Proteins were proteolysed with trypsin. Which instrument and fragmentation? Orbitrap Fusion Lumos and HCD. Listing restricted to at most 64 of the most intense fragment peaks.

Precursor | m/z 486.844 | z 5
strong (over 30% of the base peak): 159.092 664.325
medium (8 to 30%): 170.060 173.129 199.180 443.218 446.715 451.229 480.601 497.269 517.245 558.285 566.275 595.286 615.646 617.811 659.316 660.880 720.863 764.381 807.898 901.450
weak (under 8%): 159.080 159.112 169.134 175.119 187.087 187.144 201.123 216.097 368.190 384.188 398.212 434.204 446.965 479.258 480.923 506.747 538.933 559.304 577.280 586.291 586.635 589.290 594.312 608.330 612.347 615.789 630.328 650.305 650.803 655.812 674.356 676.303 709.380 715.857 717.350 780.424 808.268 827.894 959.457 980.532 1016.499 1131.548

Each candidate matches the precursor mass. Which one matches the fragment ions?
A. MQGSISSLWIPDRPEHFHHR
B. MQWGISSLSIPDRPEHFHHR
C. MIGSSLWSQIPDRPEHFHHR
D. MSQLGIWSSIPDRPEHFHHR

MSQLGIWSSIPDRPEHFHHR, labeled D. In terms of matched b and y ions, the counts are 8 for A, 8 for B, 8 for C and 12 for D.

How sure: very strong
Labelled peaks: y1 175.119; y7 959.457; y8^2+ 558.285; y9^2+ 615.789; y10^2+ 664.325; y10^3+ 443.218; y11^2+ 720.863; y12^2+ 764.381; y13^2+ 807.898; y13^3+ 538.933; b5 517.245; b6 630.328; y10-NH3^2+ 655.812; int SI-CO 173.129; int SI 201.123; int SQ 216.097; int PDRPE 595.286; imm(W) 159.092